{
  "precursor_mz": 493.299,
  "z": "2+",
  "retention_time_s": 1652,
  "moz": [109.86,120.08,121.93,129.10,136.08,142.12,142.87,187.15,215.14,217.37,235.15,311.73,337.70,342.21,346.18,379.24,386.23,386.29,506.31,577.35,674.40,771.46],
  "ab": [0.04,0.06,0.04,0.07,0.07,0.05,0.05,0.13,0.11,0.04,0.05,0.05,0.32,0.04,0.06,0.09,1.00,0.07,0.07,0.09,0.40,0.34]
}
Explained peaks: y4 at 506.31 | y5 at 577.35 | y6 at 674.40 | y6++ at 337.70 | y7 at 771.46 | y7++ at 386.23 | b2 at 215.14 | a2 at 187.15 | Imm-F at 120.08
ID: LTPPALAFR (confidence 99%)
Modifications: none | Molecular formula: C47H76N12O11 | Calculated monoisotopic mass: 984.5757 Da | Measured neutral mass: 984.583 Da | Residues the ladder does not order: L1-T2, L6-R9

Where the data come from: Sample details: material: cells; genotype: wild type; treatment: electron donor: ethanol; dose: 20 mM; medium: sulfate basal medium with cobalt and vitamin B12; time: mid-exponential phase. Digested with trypsin. Spectra were recorded on Orbitrap Exploris 480 using HCD fragmentation.